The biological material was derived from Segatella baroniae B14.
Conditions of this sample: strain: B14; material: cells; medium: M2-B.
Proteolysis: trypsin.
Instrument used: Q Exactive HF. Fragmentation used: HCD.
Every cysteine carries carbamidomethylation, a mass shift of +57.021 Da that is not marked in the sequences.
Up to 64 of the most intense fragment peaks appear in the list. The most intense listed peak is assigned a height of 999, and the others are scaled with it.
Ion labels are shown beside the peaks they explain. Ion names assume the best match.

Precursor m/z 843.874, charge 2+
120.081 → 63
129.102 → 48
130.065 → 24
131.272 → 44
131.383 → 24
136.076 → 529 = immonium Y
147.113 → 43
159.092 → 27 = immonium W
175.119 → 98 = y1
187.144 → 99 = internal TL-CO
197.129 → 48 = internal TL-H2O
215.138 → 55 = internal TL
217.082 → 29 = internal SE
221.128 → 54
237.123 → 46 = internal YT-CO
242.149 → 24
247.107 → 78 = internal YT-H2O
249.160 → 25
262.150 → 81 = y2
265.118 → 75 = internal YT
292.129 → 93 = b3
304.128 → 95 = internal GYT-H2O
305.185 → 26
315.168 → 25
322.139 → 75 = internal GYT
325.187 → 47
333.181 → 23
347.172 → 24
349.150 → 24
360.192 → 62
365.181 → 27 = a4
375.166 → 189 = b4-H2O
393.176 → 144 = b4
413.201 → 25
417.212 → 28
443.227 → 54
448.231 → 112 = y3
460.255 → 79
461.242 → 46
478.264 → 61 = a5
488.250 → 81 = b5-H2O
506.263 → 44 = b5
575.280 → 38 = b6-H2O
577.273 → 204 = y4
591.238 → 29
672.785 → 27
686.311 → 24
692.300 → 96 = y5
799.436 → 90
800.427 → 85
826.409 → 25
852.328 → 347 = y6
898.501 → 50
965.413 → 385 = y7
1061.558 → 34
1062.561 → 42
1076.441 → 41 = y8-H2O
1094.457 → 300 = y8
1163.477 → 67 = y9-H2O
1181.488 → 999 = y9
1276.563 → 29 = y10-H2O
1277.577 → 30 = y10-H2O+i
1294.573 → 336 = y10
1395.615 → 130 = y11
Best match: AGYTLSELCDEWSR, 99%
Mods: only the fixed ones
Elemental formula: C72H107N19O26S
Monoisotopic mass: 1685.7355 Da
Explained intensity: 81%
Protein's organism: Segatella baroniae
Observed mass: 1685.733 Da